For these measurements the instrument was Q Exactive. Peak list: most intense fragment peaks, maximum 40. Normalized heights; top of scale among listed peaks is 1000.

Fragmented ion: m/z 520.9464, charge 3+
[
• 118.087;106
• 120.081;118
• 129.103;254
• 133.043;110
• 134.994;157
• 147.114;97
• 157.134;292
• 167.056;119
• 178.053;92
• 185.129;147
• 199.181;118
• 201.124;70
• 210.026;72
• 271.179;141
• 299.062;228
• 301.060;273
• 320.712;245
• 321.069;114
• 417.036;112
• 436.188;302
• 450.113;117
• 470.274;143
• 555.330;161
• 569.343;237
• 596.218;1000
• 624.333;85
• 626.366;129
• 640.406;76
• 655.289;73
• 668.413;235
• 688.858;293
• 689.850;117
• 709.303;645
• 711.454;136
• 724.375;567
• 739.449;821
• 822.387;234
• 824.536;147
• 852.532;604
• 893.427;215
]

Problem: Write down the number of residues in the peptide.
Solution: Peptide length = 13 residues.

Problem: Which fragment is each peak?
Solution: y1 +K 147.114 | y3 +C[Carbamidomethyl]E 436.188 | y4 +C[Carbamidomethyl] 596.218 | y5 +I 709.303 | y6 +L 822.387 | y7 +A 893.427 | y10²⁺ +RVV 624.333 | y11²⁺ +E 688.858 | y12²⁺ +A 724.375 | b2 +LA 185.129 | b4 +ER 470.274 | b5 +V 569.343 | b6 +V 668.413 | b7 +A 739.449 | b8 +L 852.532 | y1-H2O 129.103 | a2 157.134 | a7 711.454 | a8 824.536 | int. C[Carbamidomethyl]C[Carbamidomethyl] 321.069 | int. C[Carbamidomethyl]C[Carbamidomethyl]E 450.113 | immonium C(cam) 133.043

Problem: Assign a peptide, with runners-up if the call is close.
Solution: {"LAERVVALIC[Carbamidomethyl]C[Carbamidomethyl]EK": 0.99}